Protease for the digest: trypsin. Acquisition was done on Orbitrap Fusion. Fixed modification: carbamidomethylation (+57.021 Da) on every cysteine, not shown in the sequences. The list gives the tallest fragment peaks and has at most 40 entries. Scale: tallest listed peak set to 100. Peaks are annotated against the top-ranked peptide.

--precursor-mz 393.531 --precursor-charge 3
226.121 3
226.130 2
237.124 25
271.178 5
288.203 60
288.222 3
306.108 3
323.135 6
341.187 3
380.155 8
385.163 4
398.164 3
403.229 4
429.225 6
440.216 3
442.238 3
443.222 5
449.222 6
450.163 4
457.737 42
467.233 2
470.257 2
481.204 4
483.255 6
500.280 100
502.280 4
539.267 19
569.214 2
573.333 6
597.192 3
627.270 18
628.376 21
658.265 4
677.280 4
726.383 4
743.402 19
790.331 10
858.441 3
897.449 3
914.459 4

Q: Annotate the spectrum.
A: 237.124 = a2 | 271.178 = y2-NH3 | 288.203 = y2 | 403.229 = y3 | 429.225 = y7++ | 449.222 = y8-NH3++ | 450.163 = YGND internal | 457.737 = y8++ | 483.255 = y4-NH3 | 500.280 = y4 | 539.267 = y9++ | 628.376 = y5 | 726.383 = y6-NH3 | 743.402 = y6 | 914.459 = y8

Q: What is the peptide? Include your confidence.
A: {"TYGNDKPDIR": 0.99}

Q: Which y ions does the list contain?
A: y2, y3, y4, y5, y6, y7, y8 and y9.